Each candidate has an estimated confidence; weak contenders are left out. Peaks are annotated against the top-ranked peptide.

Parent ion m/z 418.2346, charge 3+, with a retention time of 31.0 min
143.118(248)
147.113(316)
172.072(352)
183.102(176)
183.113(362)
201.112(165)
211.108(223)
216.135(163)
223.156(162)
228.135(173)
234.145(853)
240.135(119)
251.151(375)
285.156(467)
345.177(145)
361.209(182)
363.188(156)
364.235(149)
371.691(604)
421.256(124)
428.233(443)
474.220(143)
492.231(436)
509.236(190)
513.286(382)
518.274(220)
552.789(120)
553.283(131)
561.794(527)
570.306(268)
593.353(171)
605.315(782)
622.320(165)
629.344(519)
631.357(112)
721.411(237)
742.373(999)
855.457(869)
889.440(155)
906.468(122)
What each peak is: 147.113 [y1]; 172.072 [int. NG]; 211.108 [b2-NH3]; 216.135 [y2-H2O]; 223.156 [int. LH-CO]; 228.135 [b2]; 234.145 [y2]; 251.151 [int. LH]; 285.156 [b3]; 345.177 [y3-H2O]; 363.188 [y3]; 364.235 [int. ILH]; 371.691 [y6(2+)]; 421.256 [int. GILH]; 428.233 [y7(2+)]; 474.220 [y4-H2O]; 492.231 [y4]; 509.236 [int. HIEE]; 513.286 [y9(2+)]; 561.794 [y10-NH3(2+)]; 570.306 [y10(2+)]; 605.315 [y5]; 631.357 [b6-NH3]; 742.373 [y6]; 855.457 [y7]
Peptide matches:
* LNGILHIEESK (confidence 99%)
Mods: none
Elemental formula: C55H93N15O18
Precursor mass error: -0.3 ppm
Explained intensity: 75%
Backbone bonds with an ion: 10 of 10
Neutral mass: 1251.682 Da

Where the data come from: Organisms in this study: Homo sapiens and Mus musculus. The sample: genotype: JMJD5 catalytically dead mutant. The digest was prepared with trypsin. Precursors were fragmented using HCD; instrument: Orbitrap Fusion Lumos.